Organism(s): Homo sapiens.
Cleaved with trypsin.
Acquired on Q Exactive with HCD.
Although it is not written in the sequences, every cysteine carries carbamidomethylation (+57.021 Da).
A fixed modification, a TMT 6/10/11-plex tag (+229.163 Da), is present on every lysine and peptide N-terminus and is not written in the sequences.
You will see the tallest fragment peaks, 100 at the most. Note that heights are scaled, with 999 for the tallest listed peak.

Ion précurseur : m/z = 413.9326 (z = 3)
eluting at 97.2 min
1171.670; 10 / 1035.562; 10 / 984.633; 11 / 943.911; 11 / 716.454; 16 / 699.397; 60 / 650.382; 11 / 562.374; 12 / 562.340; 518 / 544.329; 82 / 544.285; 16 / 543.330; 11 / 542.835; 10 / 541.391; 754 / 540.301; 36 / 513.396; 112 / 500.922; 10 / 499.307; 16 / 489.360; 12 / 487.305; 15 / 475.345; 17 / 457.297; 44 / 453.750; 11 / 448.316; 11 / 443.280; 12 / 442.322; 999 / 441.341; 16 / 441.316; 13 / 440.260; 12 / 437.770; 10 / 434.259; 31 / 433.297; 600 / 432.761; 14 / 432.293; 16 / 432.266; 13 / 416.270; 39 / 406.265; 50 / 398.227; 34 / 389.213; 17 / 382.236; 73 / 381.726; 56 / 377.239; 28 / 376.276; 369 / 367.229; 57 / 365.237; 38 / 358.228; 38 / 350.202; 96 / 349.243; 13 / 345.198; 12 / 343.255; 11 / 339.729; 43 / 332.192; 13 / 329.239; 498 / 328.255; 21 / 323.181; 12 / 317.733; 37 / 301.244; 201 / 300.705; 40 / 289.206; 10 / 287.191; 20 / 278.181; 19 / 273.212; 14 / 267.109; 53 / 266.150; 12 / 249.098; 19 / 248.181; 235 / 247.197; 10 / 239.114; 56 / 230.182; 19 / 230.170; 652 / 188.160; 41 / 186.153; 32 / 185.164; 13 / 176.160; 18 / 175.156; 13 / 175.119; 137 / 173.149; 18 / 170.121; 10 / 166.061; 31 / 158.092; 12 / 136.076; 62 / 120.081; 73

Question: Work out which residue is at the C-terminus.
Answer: Lysine (K).

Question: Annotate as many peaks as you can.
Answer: 376.276 [y1], 433.297 [y2], 562.340 [y3], 699.397 [y4], 350.202 [y4++], 329.239 [b1], 442.322 [b2], 541.391 [b3], 339.729 [b4++], 432.761 [b6++], 416.270 [y2-NH3], 544.329 [y3-H2O], 301.244 [a1], 513.396 [a3], 239.114 [internal HE-CO], 249.098 [internal HE-H2O], 267.109 [internal HE], 230.170 [cleaved tag]

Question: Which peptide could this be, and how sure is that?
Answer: VLVHEGK, 0.99

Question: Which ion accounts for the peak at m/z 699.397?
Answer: The annotation at m/z 699.397 is y4, which stands for the last 4 residues (HEGK), charge 1+.

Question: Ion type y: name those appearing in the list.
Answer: y1, y2, y3 and y4.